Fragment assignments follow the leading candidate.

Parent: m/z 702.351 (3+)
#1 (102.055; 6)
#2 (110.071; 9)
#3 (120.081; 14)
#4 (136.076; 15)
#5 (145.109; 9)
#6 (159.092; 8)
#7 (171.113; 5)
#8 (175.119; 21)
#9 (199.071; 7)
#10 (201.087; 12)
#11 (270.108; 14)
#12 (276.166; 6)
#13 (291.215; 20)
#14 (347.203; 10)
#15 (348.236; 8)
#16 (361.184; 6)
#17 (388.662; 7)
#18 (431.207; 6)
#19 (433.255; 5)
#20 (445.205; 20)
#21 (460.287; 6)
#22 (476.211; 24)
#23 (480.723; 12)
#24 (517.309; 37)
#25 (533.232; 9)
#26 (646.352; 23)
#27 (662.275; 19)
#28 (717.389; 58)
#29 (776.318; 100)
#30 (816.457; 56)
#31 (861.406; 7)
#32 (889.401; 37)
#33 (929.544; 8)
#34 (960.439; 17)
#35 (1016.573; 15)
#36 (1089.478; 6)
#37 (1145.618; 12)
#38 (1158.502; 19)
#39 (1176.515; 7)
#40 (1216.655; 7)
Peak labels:
291.215,y1
517.309,y3
1216.655,y10
361.184,b2
889.401,b6
445.205,b6^2
861.406,a6
102.055,Imm-E
145.109,whole tag
Shortlist:
1) [+144.1021]-ESPC[+57.0215]RDSLESSPVEPK[+144.1021] (prob. 90%)
Molecular formula: C82[13C]6H145N23[15N]2O32S
Theoretical neutral mass: 2104.0350 Da
Protein match: Ankyrin-2 (Ank2, Q8C8R3)
Species: Mus musculus

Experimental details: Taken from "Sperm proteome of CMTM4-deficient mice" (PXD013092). Taxon: Mus musculus. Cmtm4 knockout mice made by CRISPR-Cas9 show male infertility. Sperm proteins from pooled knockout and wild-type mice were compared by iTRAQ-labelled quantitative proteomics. Recorded for this sample: material: sperm; itraq mix: Cmtm4 knockout and wild type. Digestion enzyme: trypsin. The mass spectrometer was Q Exactive.